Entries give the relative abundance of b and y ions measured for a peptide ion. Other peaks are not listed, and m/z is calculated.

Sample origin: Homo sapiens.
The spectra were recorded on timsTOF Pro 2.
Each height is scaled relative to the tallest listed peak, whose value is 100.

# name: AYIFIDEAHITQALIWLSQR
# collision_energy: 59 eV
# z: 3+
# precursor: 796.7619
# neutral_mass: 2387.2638
|| Peak || mass || Relative || Ion ||
|| 1 || 235.108 || 59 || b2 ||
|| 2 || 252.150 || 46 || y4^2 ||
|| 3 || 303.178 || 44 || y2 ||
|| 4 || 348.192 || 52 || b3 ||
|| 5 || 390.210 || 45 || y3 ||
|| 6 || 458.274 || 39 || y7^2 ||
|| 7 || 503.294 || 69 || y4 ||
|| 8 || 587.301 || 70 || b10^2 ||
|| 9 || 608.344 || 36 || b5 ||
|| 10 || 689.373 || 62 || y5 ||
|| 11 || 802.457 || 56 || y6 ||
|| 12 || 850.456 || 20 || b15^2 ||
|| 13 || 915.541 || 100 || y7 ||
|| 14 || 947.513 || 5 || y16^2 ||
|| 15 || 986.578 || 49 || y8 ||
|| 16 || 1043.554 || 18 || b18^2 ||
|| 17 || 1060.510 || 26 || b9 ||
|| 18 || 1107.583 || 55 || b19^2 ||
|| 19 || 1114.637 || 80 || y9 ||
|| 20 || 1173.594 || 13 || b10 ||
|| 21 || 1215.684 || 93 || y10 ||
|| 22 || 1274.642 || 38 || b11 ||
|| 23 || 1328.769 || 95 || y11 ||
|| 24 || 1402.700 || 29 || b12 ||
|| 25 || 1465.827 || 40 || y12 ||
|| 26 || 1473.737 || 26 || b13 ||
|| 27 || 1536.865 || 33 || y13 ||
|| 28 || 1665.907 || 12 || y14 ||
|| 29 || 1780.934 || 24 || y15 ||

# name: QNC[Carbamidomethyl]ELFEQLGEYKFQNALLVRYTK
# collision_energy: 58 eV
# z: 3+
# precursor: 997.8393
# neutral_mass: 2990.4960
|| Peak || mass || Relative || Ion ||
|| 1 || 411.224 || 23 || y3 ||
|| 2 || 532.182 || 88 || b4 ||
|| 3 || 740.935 || 68 || y12^2 ||
|| 4 || 779.477 || 23 || y6 ||
|| 5 || 915.499 || 60 || y15^2 ||
|| 6 || 963.599 || 37 || y8 ||
|| 7 || 972.041 || 63 || y16^2 ||
|| 8 || 1036.070 || 16 || y17^2 ||
|| 9 || 1077.641 || 100 || y9 ||
|| 10 || 1100.592 || 62 || y18^2 ||
|| 11 || 1174.126 || 67 || y19^2 ||
|| 12 || 1205.700 || 47 || y10 ||
|| 13 || 1295.189 || 69 || y21^2 ||
|| 14 || 1352.769 || 81 || y11 ||
|| 15 || 1372.679 || 57 || b22^2 ||
|| 16 || 1375.205 || 45 || y22^2 ||
|| 17 || 1480.863 || 35 || y12 ||
|| 18 || 1643.927 || 20 || y13 ||
|| 19 || 1829.991 || 18 || y15 ||

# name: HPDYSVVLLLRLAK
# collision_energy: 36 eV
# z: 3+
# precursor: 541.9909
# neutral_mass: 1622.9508
|| Peak || mass || Relative || Ion ||
|| 1 || 218.150 || 39 || y2 ||
|| 2 || 235.119 || 33 || b2 ||
|| 3 || 331.234 || 18 || y3 ||
|| 4 || 357.255 || 39 || y6^2 ||
|| 5 || 463.331 || 30 || y8^2 ||
|| 6 || 487.335 || 18 || y4 ||
|| 7 || 513.209 || 44 || b4 ||
|| 8 || 600.241 || 65 || b5 ||
|| 9 || 600.419 || 42 || y5 ||
|| 10 || 695.427 || 39 || y12^2 ||
|| 11 || 699.310 || 53 || b6 ||
|| 12 || 713.503 || 42 || y6 ||
|| 13 || 739.430 || 27 || b13^2 ||
|| 14 || 798.378 || 29 || b7 ||
|| 15 || 826.587 || 100 || y7 ||
|| 16 || 911.462 || 26 || b8 ||
|| 17 || 925.656 || 53 || y8 ||
|| 18 || 1024.546 || 8 || b9 ||
|| 19 || 1024.724 || 28 || y9 ||
|| 20 || 1111.756 || 15 || y10 ||
|| 21 || 1274.819 || 11 || y11 ||
|| 22 || 1389.846 || 7 || y12 ||

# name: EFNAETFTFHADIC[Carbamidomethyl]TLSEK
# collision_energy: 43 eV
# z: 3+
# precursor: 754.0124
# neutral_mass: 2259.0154
|| Peak || mass || Relative || Ion ||
|| 1 || 276.155 || 21 || y2 ||
|| 2 || 277.118 || 21 || b2 ||
|| 3 || 363.187 || 73 || y3 ||
|| 4 || 369.179 || 5 || y6^2 ||
|| 5 || 391.161 || 17 || b3 ||
|| 6 || 425.721 || 1 || y7^2 ||
|| 7 || 462.198 || 15 || b4 ||
|| 8 || 476.271 || 21 || y4 ||
|| 9 || 577.319 || 19 || y5 ||
|| 10 || 587.282 || 48 || y10^2 ||
|| 11 || 591.241 || 8 || b5 ||
|| 12 || 612.770 || 3 || b10^2 ||
|| 13 || 648.288 || 4 || b11^2 ||
|| 14 || 660.816 || 22 || y11^2 ||
|| 15 || 692.289 || 5 || b6 ||
|| 16 || 705.802 || 3 || b12^2 ||
|| 17 || 711.340 || 44 || y12^2 ||
|| 18 || 737.350 || 35 || y6 ||
|| 19 || 762.344 || 3 || b13^2 ||
|| 20 || 784.874 || 50 || y13^2 ||
|| 21 || 835.398 || 95 || y14^2 ||
|| 22 || 839.357 || 3 || b7 ||
|| 23 || 850.434 || 38 || y7 ||
|| 24 || 892.883 || 4 || b15^2 ||
|| 25 || 899.919 || 69 || y15^2 ||
|| 26 || 935.438 || 57 || y16^2 ||
|| 27 || 940.405 || 3 || b8 ||
|| 28 || 949.425 || 7 || b16^2 ||
|| 29 || 965.461 || 44 || y8 ||
|| 30 || 992.459 || 69 || y17^2 ||
|| 31 || 992.941 || 58 || b17^2 ||
|| 32 || 1036.498 || 100 || y9 ||
|| 33 || 1057.462 || 4 || b18^2 ||
|| 34 || 1065.994 || 9 || y18^2 ||
|| 35 || 1087.473 || 2 || b9 ||
|| 36 || 1173.557 || 74 || y10 ||
|| 37 || 1224.532 || 3 || b10 ||
|| 38 || 1295.569 || 6 || b11 ||
|| 39 || 1320.625 || 38 || y11 ||
|| 40 || 1410.596 || 3 || b12 ||
|| 41 || 1421.673 || 29 || y12 ||
|| 42 || 1523.680 || 5 || b13 ||
|| 43 || 1568.741 || 8 || y13 ||
|| 44 || 1669.789 || 9 || y14 ||
|| 45 || 1683.711 || 3 || b14 ||
|| 46 || 1784.758 || 1 || b15 ||
|| 47 || 1798.832 || 2 || y15 ||
|| 48 || 1869.869 || 2 || y16 ||
|| 49 || 1984.875 || 1 || b17 ||

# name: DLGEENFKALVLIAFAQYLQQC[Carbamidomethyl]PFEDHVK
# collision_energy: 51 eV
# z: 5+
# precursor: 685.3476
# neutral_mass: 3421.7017
|| Peak || mass || Relative || Ion ||
|| 1 || 383.240 || 34 || y3 ||
|| 2 || 498.267 || 53 || y4 ||
|| 3 || 502.738 || 100 || b9^2 ||
|| 4 || 805.336 || 30 || b7 ||
|| 5 || 871.431 || 42 || y7 ||
|| 6 || 1004.468 || 7 || b9 ||
|| 7 || 1117.552 || 33 || b10 ||
|| 8 || 1216.621 || 40 || b11 ||
|| 9 || 1329.705 || 42 || b12 ||
|| 10 || 1563.726 || 19 || y12 ||

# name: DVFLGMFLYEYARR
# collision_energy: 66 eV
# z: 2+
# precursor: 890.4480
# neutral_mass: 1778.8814
|| Peak || mass || Relative || Ion ||
|| 1 || 331.220 || 68 || y2 ||
|| 2 || 362.171 || 36 || b3 ||
|| 3 || 402.257 || 60 || y3 ||
|| 4 || 475.255 || 52 || b4 ||
|| 5 || 532.277 || 63 || b5 ||
|| 6 || 565.320 || 6 || y4 ||
|| 7 || 694.363 || 100 || y5 ||
|| 8 || 810.385 || 35 || b7 ||
|| 9 || 857.426 || 27 || y6 ||
|| 10 || 970.510 || 23 || y7 ||
|| 11 || 1117.579 || 34 || y8 ||
|| 12 || 1248.619 || 51 || y9 ||
|| 13 || 1305.641 || 99 || y10 ||
|| 14 || 1418.725 || 28 || y11 ||

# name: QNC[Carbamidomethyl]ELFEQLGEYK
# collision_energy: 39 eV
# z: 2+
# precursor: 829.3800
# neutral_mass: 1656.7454
|| Peak || mass || Relative || Ion ||
|| 1 || 243.109 || 53 || b2 ||
|| 2 || 310.176 || 38 || y2 ||
|| 3 || 403.139 || 22 || b3 ||
|| 4 || 439.219 || 60 || y3 ||
|| 5 || 496.240 || 96 || y4 ||
|| 6 || 532.182 || 39 || b4 ||
|| 7 || 609.324 || 45 || y5 ||
|| 8 || 645.266 || 39 || b5 ||
|| 9 || 737.383 || 30 || y6 ||
|| 10 || 792.334 || 33 || b6 ||
|| 11 || 866.425 || 48 || y7 ||
|| 12 || 921.377 || 38 || b7 ||
|| 13 || 1013.494 || 100 || y8 ||
|| 14 || 1049.436 || 32 || b8 ||
|| 15 || 1126.578 || 59 || y9 ||
|| 16 || 1162.520 || 39 || b9 ||
|| 17 || 1219.541 || 11 || b10 ||
|| 18 || 1255.620 || 44 || y10 ||
|| 19 || 1348.584 || 26 || b11 ||
|| 20 || 1415.651 || 60 || y11 ||
|| 21 || 1511.647 || 14 || b12 ||
|| 22 || 1529.694 || 12 || y12 ||

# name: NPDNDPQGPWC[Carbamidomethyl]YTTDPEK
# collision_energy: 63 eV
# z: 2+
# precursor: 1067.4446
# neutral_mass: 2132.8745
|| Peak || mass || Relative || Ion ||
|| 1 || 373.208 || 83 || y3 ||
|| 2 || 441.173 || 82 || b4 ||
|| 3 || 488.235 || 22 || y4 ||
|| 4 || 556.200 || 70 || b5 ||
|| 5 || 690.330 || 26 || y6 ||
|| 6 || 781.311 || 52 || b7 ||
|| 7 || 853.394 || 41 || y7 ||
|| 8 || 1013.424 || 100 || y8 ||
|| 9 || 1199.504 || 24 || y9 ||
|| 10 || 1296.557 || 52 || y10 ||
|| 11 || 1353.578 || 41 || y11 ||
|| 12 || 1578.689 || 71 || y13 ||
|| 13 || 1693.716 || 59 || y14 ||
|| 14 || 1761.681 || 30 || b15 ||

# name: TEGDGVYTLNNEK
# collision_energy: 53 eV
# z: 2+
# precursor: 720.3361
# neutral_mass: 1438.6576
|| Peak || mass || Relative || Ion ||
|| 1 || 231.098 || 25 || b2 ||
|| 2 || 276.155 || 20 || y2 ||
|| 3 || 390.198 || 37 || y3 ||
|| 4 || 403.146 || 18 || b4 ||
|| 5 || 460.167 || 43 || b5 ||
|| 6 || 504.241 || 37 || y4 ||
|| 7 || 559.236 || 30 || b6 ||
|| 8 || 617.325 || 23 || y5 ||
|| 9 || 718.373 || 100 || y6 ||
|| 10 || 722.299 || 19 || b7 ||
|| 11 || 881.436 || 92 || y7 ||
|| 12 || 936.431 || 19 || b9 ||
|| 13 || 980.505 || 26 || y8 ||
|| 14 || 1037.526 || 36 || y9 ||
|| 15 || 1152.553 || 13 || y10 ||
|| 16 || 1209.575 || 7 || y11 ||
|| 17 || 1338.617 || 24 || y12 ||